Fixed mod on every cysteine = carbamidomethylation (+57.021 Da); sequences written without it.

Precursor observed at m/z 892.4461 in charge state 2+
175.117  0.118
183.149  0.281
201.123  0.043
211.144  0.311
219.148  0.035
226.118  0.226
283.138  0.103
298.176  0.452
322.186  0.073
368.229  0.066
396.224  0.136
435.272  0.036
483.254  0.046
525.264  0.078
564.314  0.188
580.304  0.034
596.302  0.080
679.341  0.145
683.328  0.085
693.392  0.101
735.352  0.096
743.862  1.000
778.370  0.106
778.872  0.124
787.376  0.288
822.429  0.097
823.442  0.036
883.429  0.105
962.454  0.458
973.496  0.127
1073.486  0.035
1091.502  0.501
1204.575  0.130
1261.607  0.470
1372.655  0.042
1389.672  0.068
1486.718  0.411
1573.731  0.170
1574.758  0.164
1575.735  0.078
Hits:
- PLSPQGLEAPDDEIFR 0.99
Error: -0.7 ppm | Explained intensity: 93% | Protein: ATP synthase gamma chain (atpG, P17253) | Location: 192-207 | Organism: Synechocystis sp. | Precursor neutral mass: 1782.878 Da | Stretches of unproven order: P1-L2, A9-D11
Assigned peaks: 175.12 y1+ | 183.15 a2+ | 201.12 int. LS | 211.14 b2+ | 226.12 int. PQ | 283.14 int. PQG | 298.18 b3+ | 322.19 y2+ | 396.22 int. PQGL | 435.27 y3+ | 525.26 int. PQGLE | 564.31 y4+ | 580.30 b6+ | 596.30 int. PQGLEA | 679.34 y5+ | 693.39 b7+ | 735.35 y13-NH3++ | 743.86 y13++ | 778.37 y14-H2O++ | 778.87 y14-NH3++ | 787.38 y14++ | 822.43 b8+ | 883.43 precursor-H2O++ | 962.45 y8+ | 973.50 b10-NH3+ | 1073.49 y9-H2O+ | 1091.50 y9+ | 1204.58 y10+ | 1261.61 y11+ | 1372.66 y12-NH3+ | 1389.67 y12+ | 1486.72 y13+ | 1573.73 y14+

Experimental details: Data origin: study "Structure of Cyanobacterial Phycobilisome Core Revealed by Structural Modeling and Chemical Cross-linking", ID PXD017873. Organism: Synechocystis sp. PCC 6803 substr. GT-S. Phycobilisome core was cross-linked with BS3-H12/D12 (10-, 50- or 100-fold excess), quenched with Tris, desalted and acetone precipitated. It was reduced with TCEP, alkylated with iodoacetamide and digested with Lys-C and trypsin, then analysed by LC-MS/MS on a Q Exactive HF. Conditions of this sample: treatment: BS3 chemical cross-linking. Peptides were produced with trypsin as the protease. Measured on Q Exactive HF.